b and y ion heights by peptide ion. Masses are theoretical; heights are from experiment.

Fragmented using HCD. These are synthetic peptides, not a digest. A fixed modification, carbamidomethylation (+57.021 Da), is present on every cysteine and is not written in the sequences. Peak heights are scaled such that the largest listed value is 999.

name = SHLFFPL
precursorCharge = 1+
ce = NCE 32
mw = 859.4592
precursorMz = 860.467
M/Z,relative abundance,annotation
225.10,649,b2+
229.15,200,y2+
338.18,999,b3+
376.22,50,y3+
485.25,599,b4+
632.32,300,b5+

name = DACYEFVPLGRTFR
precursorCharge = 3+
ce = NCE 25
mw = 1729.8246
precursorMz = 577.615
M/Z,relative abundance,annotation
175.12,10,y1+
187.07,110,b2+
347.10,260,b3+
423.75,160,y7++
473.29,110,y8++
510.17,20,b4+
546.82,400,y9++
611.34,729,y10++
639.21,20,b5+
692.87,999,y11++
772.89,350,y12++

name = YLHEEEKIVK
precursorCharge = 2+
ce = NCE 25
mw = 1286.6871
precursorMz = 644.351
M/Z,relative abundance,annotation
147.11,100,y1+
246.18,80,y2+
277.15,30,b2+
359.27,20,y3+
414.21,140,b3+
487.36,30,y4+
506.28,999,y8++
521.76,40,b8++
543.26,40,b4+
562.82,110,y9++
571.30,90,b9++
616.40,20,y5+
672.30,20,b5+
745.45,60,y6+
801.34,40,b6+
874.49,160,y7+
929.44,60,b7+
1011.55,150,y8+
1042.52,80,b8+
1141.59,130,b9+

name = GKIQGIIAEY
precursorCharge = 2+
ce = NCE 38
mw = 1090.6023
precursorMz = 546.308
M/Z,relative abundance,annotation
182.08,999,y1+
186.12,170,b2+
299.21,90,b3+
311.12,40,y2+
382.16,20,y3+
427.27,90,b4+
484.29,110,b5+
597.37,300,b6+
710.46,150,b7+
781.49,80,b8+
910.54,30,b9+

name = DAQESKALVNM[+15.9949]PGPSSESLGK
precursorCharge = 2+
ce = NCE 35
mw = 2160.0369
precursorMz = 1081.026
M/Z,relative abundance,annotation
147.11,80,y1+
187.07,150,b2+
204.13,310,y2+
315.13,290,b3+
317.22,130,y3+
404.25,240,y4+
444.17,310,b4+
531.20,180,b5+
533.29,110,y5+
602.29,20,b11++
620.33,150,y6+
659.30,100,b6+
707.36,40,y7+
716.36,30,y14++
730.34,430,b7+
804.41,270,y8+
815.93,20,y16++
843.42,270,b8+
859.44,40,y17++
861.43,150,y9+
942.49,140,b9+
958.48,999,y10+
1023.51,40,y20++
1056.53,50,b10+
1105.52,60,y11+
1203.57,50,b11+
1219.56,90,y12+
1318.63,70,y13+
1431.71,20,y14+
1502.75,20,y15+

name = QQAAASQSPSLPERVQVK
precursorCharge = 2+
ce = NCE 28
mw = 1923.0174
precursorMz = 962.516
M/Z,relative abundance,annotation
246.18,67,y2+
257.12,200,b2+
328.16,133,b3+
374.24,67,y3+
399.20,200,b4+
470.24,200,b5+
557.27,67,b6+
629.41,67,y5+
685.33,133,b7+
727.90,133,y13++
763.42,133,y14++
772.36,200,b8+
798.94,133,y15++
834.46,400,y16++
839.93,133,b16++
855.50,999,y7+
889.46,333,b17++
898.49,133,y17++
968.59,133,y8+
1069.53,133,b11+
1152.67,733,y10+
1239.71,533,y11+
1367.76,133,y12+
1454.80,333,y13+
1525.83,133,y14+
1596.87,67,y15+

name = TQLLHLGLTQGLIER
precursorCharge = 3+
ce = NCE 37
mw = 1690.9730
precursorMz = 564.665
M/Z,relative abundance,annotation
175.12,340,y1+
230.11,519,b2+
304.16,150,y2+
343.20,130,b3+
382.23,40,b7++
417.25,330,y3+
456.28,40,b4+
530.33,160,y4+
587.35,999,y5+
593.34,130,b5+
618.86,100,y11++
675.40,30,y12++
706.42,100,b6+
715.41,340,y6+
731.94,10,y13++
763.45,190,b7+
816.46,270,y7+
876.53,90,b8+
929.54,70,y8+
977.58,20,b9+
986.56,500,y9+
1099.65,270,y10+
1162.66,10,b11+
1236.71,40,y11+
1349.79,20,y12+

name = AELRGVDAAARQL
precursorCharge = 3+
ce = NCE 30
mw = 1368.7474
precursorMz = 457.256
M/Z,relative abundance,annotation
132.10,70,y1+
201.09,230,b2+
235.64,30,b4++
260.16,20,y2+
279.67,40,y5++
371.20,90,b7++
406.72,30,b8++
416.26,170,y3+
470.27,110,b4+
487.30,849,y4+
527.29,30,b5+
528.80,160,y10++
555.80,60,b11++
558.34,619,y5+
585.34,999,y11++
619.83,70,b12++
626.36,130,b6+
629.37,300,y6+
649.86,310,y12++
741.39,509,b7+
744.40,180,y7+
812.43,270,b8+
883.46,40,b9+
900.49,30,y9+

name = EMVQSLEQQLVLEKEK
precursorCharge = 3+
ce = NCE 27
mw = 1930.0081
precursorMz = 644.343
M/Z,relative abundance,annotation
147.11,170,y1+
261.09,200,b2+
276.16,60,y2+
360.16,40,b3+
373.23,20,y6++
404.25,90,y3+
488.22,20,b4+
533.29,60,y4+
557.83,60,y9++
622.35,170,y10++
646.38,170,y5+
678.89,200,y11++
722.41,999,y12++
745.45,150,y6+
786.44,559,y13++
828.44,30,b14++
835.97,460,y14++
858.53,70,y7+
901.49,20,y15++
986.59,50,y8+
1114.65,40,y9+
1243.69,30,y10+
1443.81,40,y12+

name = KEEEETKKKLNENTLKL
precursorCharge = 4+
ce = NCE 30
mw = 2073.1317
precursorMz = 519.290
M/Z,relative abundance,annotation
132.10,297,y1+
258.14,162,b2+
260.20,162,y2+
373.28,27,y3+
387.19,27,b3+
474.33,54,y4+
477.30,243,y12+++
496.26,54,b12+++
516.23,27,b4+
520.31,405,y13+++
534.28,54,b13+++
567.96,216,b14+++
588.37,27,y5+
600.87,81,y10++
605.65,297,b15+++
622.35,27,b10++
645.27,81,b5+
648.35,108,b16+++
649.35,351,y16+++
664.92,27,y11++
679.37,135,b11++
715.44,81,y12++
717.41,54,y6+
743.89,999,b12++
779.96,81,y13++
851.44,135,b14++
907.98,162,b15++
944.54,27,y8+
1002.51,54,b8+

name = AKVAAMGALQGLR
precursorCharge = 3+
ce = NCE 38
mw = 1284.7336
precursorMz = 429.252
M/Z,relative abundance,annotation
175.12,519,y1+
200.14,110,b2+
288.20,80,y2+
293.69,20,y5++
299.21,80,b3+
329.21,10,y6++
345.22,779,y3+
370.24,120,b4+
441.28,150,b5+
473.28,999,y4+
572.32,30,b6+
586.37,360,y5+
629.34,160,b7+
700.38,110,b8+
714.43,240,y7+
845.47,20,y8+
916.50,10,y9+